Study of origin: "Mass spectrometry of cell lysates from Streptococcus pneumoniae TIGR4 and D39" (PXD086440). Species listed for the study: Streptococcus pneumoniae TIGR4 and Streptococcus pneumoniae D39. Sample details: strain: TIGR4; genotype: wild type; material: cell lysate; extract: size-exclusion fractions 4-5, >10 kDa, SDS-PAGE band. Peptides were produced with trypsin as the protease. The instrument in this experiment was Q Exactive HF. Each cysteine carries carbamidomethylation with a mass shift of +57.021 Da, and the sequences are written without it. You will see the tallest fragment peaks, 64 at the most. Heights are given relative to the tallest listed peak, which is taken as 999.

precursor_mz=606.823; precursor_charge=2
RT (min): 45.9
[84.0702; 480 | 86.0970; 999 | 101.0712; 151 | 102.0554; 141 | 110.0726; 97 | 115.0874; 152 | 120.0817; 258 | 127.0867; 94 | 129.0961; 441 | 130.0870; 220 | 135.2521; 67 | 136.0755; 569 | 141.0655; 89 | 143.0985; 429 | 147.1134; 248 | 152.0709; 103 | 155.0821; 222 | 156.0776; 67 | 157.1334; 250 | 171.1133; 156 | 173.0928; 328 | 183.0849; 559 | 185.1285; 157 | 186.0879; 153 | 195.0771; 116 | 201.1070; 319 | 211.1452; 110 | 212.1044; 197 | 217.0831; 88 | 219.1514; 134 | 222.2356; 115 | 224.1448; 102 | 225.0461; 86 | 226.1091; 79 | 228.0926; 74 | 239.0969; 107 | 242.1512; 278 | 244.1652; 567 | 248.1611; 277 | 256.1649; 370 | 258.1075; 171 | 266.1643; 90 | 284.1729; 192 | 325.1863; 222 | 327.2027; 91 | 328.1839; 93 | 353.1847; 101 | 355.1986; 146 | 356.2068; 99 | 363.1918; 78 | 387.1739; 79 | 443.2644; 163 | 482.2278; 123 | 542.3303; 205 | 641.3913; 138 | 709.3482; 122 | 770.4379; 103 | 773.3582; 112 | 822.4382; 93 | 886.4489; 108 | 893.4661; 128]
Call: AALALNM[Oxidation]DIHK
Confidence in the match: toss-up, 50%
Competing matches: AALALNM[Oxidation]DLHK, toss-up, 50%
Mass alone cannot separate the I and L versions.
Measured neutral mass: 1211.631 Da
Peaks accounted for, assuming the first:
- 86.0970: immonium L/I
- 256.1649: b3
- 147.1134: y1
- 130.0870: y1-NH3
- 284.1729: y2
- 115.0874: a2
- 773.3582: y6
- 886.4489: y7
- 110.0726: immonium H
- 327.2027: b4